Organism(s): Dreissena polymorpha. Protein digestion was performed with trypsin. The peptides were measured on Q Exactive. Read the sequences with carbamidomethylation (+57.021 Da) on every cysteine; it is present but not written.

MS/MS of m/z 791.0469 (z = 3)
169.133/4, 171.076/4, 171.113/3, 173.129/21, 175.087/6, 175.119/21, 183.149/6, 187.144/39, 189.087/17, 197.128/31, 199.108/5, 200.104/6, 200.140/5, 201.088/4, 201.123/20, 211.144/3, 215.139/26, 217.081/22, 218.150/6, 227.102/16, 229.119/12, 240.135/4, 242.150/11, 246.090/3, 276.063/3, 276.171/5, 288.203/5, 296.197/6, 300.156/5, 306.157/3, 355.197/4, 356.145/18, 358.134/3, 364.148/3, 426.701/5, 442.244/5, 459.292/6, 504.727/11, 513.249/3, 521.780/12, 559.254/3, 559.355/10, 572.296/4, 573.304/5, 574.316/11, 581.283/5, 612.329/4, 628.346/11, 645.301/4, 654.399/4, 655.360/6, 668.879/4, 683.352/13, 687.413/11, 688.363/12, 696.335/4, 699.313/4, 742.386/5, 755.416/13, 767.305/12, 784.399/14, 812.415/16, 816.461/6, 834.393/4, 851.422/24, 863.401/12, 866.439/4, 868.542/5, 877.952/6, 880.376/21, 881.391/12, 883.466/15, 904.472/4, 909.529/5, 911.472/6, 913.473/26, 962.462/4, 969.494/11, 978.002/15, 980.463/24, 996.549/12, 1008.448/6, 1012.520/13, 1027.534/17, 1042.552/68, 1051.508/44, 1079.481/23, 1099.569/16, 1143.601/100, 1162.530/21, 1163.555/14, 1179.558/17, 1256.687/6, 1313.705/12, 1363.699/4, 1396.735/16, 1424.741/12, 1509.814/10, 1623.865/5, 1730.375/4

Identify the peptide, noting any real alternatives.
SEFKDCIQAIQAEYNDQLAK
Confidence: near certain

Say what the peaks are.
a2+ = 189.087 | y2-H2O+ = 200.140 | y2-NH3+ = 201.123 | b2+ = 217.081 | y2+ = 218.150 | internal NDQ = 358.134 | b3+ = 364.148 | y4+ = 459.292 | b8++ = 504.727 | y5+ = 574.316 | y10-H2O++ = 581.283 | y6+ = 688.363 | b12++ = 696.335 | b6+ = 767.305 | y7-NH3+ = 834.393 | y7+ = 851.422 | b7+ = 880.376 | y8-H2O+ = 962.462 | y8+ = 980.463 | b8+ = 1008.448 | y9+ = 1051.508 | b9+ = 1079.481 | y10-NH3+ = 1162.530 | y10+ = 1179.558 | y12+ = 1363.699

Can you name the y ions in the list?
y2, y4, y5, y6, y7, y8, y9, y10 and y12.

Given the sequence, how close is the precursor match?
Error +1.1 ppm vs. calculated m/z 791.0460.

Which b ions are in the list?
b2, b3, b6, b7, b8, b9 and b12.